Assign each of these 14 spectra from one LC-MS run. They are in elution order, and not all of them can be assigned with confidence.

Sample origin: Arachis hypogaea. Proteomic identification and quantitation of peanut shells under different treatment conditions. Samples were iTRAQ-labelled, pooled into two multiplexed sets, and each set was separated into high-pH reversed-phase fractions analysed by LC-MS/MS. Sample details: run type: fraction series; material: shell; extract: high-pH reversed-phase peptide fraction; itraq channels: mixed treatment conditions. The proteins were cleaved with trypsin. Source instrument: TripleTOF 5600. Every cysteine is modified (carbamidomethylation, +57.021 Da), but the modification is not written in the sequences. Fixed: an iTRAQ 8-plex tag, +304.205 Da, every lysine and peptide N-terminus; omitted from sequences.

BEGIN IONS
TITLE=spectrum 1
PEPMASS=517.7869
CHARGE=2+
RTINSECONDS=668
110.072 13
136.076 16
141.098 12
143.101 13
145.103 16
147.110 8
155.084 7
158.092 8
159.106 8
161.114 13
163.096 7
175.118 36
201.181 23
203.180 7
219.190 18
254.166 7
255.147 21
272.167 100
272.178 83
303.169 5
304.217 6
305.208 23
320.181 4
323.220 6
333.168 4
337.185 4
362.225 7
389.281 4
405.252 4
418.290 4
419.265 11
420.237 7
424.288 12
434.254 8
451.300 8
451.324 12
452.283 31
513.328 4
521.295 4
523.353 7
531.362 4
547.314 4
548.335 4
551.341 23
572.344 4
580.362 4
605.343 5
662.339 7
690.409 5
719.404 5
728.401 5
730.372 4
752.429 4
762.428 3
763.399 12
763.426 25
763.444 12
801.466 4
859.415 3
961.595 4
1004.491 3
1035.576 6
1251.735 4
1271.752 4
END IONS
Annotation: -
Proposed sequence: unidentified
Measured neutral mass: 1033.559 Da

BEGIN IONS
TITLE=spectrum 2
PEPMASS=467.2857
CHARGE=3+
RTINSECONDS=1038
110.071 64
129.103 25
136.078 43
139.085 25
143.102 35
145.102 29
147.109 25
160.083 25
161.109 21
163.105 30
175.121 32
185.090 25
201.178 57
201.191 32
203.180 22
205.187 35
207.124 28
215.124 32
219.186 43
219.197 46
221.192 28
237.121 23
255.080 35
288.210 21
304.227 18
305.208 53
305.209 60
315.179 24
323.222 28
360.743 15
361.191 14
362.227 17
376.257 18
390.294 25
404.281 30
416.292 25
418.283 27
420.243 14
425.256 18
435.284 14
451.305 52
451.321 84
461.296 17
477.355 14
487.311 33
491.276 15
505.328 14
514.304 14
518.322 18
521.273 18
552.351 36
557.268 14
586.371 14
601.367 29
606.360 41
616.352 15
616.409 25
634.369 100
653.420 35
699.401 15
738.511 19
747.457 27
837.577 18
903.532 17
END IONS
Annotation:
y1: 451.321
y2: 552.351
y3: 653.420
b1: 418.283
b2: 505.328
b3: 634.369
b4: 747.457
b2-H2O: 487.311
b3-H2O: 616.352
a1: 390.294
a3: 606.360
prec-H2O(3+): 461.296
tag ion: 305.209
Proposed sequence: LSEITTK, probability 45%; alternatively ISELTTK, probability 45%
Measured neutral mass: 1398.835 Da

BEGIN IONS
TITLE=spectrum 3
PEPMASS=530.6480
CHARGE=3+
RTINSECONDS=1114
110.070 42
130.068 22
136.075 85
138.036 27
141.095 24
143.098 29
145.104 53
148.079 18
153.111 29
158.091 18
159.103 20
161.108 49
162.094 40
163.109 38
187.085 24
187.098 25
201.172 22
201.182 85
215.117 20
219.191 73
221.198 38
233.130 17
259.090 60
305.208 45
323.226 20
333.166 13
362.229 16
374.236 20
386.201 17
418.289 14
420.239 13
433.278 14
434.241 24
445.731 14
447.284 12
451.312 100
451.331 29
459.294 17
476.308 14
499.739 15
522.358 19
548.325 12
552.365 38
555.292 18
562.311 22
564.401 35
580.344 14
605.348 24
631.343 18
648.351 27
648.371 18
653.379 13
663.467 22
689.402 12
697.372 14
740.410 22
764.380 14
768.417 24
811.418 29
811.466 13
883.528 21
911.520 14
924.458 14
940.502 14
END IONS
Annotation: -
Proposed sequence: unknown
Measured neutral mass: 1588.922 Da

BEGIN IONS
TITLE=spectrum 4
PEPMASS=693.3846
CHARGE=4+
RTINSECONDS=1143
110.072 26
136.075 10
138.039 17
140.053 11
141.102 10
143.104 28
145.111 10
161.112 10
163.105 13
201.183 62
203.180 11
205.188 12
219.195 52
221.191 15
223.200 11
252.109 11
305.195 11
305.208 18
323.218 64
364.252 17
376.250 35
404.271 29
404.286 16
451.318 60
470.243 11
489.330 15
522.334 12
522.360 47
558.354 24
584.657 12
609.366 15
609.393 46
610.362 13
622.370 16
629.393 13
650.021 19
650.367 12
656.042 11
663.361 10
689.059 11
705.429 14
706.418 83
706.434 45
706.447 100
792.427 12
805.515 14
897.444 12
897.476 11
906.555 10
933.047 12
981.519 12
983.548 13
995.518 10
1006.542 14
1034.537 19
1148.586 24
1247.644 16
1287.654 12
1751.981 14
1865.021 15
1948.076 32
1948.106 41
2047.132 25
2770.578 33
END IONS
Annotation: -
Proposed sequence: no reliable match
Measured neutral mass: 2769.509 Da

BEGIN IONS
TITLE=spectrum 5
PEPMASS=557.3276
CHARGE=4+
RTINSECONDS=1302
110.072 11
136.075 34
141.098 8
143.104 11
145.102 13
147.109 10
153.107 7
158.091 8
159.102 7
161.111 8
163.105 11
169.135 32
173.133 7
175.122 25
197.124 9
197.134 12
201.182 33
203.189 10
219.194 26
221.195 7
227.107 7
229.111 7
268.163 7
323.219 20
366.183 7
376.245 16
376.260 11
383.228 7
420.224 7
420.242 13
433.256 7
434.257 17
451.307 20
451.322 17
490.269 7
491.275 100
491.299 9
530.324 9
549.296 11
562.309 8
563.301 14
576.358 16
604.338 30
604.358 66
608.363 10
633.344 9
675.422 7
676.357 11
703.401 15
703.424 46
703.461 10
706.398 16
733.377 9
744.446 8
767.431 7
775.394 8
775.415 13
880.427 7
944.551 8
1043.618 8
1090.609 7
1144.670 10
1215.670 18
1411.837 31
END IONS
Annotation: -
Proposed sequence: unknown
Measured neutral mass: 2225.281 Da

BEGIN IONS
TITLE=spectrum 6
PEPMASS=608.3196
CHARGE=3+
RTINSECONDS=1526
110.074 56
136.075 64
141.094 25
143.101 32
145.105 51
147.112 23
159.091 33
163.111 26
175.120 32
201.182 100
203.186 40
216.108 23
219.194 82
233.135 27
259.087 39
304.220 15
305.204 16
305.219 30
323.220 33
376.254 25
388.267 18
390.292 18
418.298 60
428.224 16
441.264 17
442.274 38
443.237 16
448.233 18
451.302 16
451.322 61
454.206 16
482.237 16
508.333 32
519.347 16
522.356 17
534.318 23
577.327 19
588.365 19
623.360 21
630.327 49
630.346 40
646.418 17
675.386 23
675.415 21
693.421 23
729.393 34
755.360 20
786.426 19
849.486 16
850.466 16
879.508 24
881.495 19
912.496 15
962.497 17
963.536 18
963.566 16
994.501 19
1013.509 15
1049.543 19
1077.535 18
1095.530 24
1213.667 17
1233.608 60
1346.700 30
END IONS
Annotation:
y1: 175.120
y7: 630.327
y8: 729.393
b1: 418.298
b2: 519.347
b4: 693.421
b6: 849.486
b7: 963.536
b3-H2O: 588.365
b4-H2O: 675.386
b8-NH3: 1077.535
b10-NH3: 1233.608
b12-H2O: 1346.700
a1: 390.292
Proposed sequence: ITSSVGNMVGGGNLGR, probability 95%
Formula: C68[13C]7H131N24[15N]O25S
Measured neutral mass: 1821.937 Da
Residues whose order the peaks leave open: V5-G6, G10-G15

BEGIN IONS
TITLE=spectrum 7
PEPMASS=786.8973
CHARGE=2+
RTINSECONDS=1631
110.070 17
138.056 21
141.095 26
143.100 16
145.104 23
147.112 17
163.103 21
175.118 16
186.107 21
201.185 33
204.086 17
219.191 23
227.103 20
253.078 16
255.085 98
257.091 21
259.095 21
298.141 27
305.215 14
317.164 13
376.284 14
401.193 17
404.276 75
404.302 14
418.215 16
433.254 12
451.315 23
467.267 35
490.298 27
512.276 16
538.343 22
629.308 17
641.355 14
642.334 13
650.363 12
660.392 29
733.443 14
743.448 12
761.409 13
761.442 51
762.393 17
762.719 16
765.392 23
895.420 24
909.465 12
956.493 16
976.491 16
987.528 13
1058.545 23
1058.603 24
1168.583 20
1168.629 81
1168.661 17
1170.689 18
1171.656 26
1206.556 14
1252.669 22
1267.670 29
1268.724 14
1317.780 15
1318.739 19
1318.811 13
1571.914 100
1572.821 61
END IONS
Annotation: -
Proposed sequence: none found
Measured neutral mass: 1571.780 Da

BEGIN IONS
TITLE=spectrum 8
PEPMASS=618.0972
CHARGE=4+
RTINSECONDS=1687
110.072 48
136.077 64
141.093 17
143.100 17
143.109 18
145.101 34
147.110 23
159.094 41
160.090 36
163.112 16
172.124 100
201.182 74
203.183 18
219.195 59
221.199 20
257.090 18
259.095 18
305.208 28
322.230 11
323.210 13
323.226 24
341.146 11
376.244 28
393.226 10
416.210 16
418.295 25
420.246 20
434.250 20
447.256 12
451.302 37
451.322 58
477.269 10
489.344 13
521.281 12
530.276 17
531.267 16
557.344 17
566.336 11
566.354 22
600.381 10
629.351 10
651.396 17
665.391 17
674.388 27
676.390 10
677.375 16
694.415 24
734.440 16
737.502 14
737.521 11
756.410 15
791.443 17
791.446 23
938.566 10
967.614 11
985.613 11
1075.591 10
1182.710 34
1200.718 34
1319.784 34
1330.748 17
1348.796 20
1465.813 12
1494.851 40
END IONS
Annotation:
y1: 451.322
y2: 566.354
y3: 694.415
y4: 791.446
b1: 737.521
b3: 985.613
b4(2+): 557.344
b5: 1200.718
b6(2+): 674.388
b7: 1494.851
y3-H2O: 676.390
y3-NH3: 677.375
b3-H2O: 967.614
b5-H2O: 1182.710
b6-NH3: 1330.748
b6-H2O(2+): 665.391
PQD internal: 341.146
tag ion: 305.208
Proposed sequence: KFTQSFFLAPQDK, probability 99%
Formula: C95[13C]21H181N26[15N]3O29
Measured neutral mass: 2468.360 Da
Residues whose order the peaks leave open: F2-T3, L8-A9

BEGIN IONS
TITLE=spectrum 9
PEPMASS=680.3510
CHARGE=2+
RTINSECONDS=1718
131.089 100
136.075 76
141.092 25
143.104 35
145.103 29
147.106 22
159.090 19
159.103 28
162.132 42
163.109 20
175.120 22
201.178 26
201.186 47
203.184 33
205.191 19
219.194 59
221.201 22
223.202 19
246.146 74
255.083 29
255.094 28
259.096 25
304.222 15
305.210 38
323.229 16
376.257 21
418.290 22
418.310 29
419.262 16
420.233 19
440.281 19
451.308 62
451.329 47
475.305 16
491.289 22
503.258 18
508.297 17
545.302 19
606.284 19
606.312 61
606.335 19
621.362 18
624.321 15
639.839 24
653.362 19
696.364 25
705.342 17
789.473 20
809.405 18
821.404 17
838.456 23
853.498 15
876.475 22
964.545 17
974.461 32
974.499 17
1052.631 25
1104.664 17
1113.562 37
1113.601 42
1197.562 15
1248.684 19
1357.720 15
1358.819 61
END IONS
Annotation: -
Proposed sequence: unknown
Measured neutral mass: 1358.687 Da

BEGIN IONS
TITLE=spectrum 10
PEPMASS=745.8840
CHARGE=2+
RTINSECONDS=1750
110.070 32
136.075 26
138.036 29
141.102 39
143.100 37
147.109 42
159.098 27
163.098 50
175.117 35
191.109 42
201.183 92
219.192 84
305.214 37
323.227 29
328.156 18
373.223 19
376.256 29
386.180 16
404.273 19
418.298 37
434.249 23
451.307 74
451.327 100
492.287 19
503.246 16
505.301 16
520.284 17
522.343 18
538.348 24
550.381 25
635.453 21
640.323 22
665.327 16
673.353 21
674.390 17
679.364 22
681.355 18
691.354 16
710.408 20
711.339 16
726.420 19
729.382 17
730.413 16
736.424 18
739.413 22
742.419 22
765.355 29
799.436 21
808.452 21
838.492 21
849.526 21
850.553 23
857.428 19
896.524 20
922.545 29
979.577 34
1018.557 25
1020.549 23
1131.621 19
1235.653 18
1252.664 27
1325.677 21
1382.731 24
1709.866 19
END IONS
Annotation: -
Proposed sequence: not identified
Measured neutral mass: 1489.753 Da

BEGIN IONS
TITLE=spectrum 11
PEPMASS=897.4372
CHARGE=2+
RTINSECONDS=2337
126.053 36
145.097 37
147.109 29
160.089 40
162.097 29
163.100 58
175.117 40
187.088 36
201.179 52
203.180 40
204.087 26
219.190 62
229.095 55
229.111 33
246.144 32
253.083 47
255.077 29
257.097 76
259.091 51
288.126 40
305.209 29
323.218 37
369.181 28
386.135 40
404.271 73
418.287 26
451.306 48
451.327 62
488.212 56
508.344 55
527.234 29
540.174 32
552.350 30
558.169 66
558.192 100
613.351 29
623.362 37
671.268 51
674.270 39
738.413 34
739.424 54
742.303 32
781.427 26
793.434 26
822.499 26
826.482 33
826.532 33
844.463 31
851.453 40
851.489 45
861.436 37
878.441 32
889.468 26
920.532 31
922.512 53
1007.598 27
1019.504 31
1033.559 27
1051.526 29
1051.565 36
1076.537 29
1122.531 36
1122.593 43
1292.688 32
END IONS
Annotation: -
Proposed sequence: unidentified
Measured neutral mass: 1792.860 Da

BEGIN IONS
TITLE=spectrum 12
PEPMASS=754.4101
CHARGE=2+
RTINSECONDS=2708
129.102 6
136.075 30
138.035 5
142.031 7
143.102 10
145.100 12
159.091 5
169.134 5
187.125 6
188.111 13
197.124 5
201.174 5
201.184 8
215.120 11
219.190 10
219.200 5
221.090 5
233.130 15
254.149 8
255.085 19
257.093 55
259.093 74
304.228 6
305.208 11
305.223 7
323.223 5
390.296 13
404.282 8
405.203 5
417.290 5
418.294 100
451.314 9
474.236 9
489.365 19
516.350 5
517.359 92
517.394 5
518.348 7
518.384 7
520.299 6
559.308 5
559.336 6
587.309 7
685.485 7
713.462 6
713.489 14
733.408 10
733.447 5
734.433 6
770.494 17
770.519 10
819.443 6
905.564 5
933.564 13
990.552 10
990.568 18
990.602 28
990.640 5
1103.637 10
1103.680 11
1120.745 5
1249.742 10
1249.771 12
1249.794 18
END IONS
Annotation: -
Proposed sequence: unassigned
Measured neutral mass: 1506.806 Da

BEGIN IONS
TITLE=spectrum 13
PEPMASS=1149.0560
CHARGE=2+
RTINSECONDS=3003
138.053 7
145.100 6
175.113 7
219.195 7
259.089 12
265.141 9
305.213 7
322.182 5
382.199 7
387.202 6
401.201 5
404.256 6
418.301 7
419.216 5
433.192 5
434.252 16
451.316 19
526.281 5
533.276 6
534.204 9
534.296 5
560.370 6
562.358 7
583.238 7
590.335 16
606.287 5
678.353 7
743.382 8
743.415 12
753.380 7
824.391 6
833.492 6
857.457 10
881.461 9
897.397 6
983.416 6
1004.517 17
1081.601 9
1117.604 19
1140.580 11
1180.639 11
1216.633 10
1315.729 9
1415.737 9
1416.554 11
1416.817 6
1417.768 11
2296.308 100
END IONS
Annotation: -
Proposed sequence: none found
Measured neutral mass: 2296.097 Da

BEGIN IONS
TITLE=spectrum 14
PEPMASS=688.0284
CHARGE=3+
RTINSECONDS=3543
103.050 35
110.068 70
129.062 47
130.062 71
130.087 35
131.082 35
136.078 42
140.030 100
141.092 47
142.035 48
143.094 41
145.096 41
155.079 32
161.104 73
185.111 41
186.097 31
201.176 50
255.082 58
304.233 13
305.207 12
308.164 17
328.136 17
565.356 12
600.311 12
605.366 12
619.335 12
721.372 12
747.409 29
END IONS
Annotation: -
Proposed sequence: not identified
Measured neutral mass: 2061.063 Da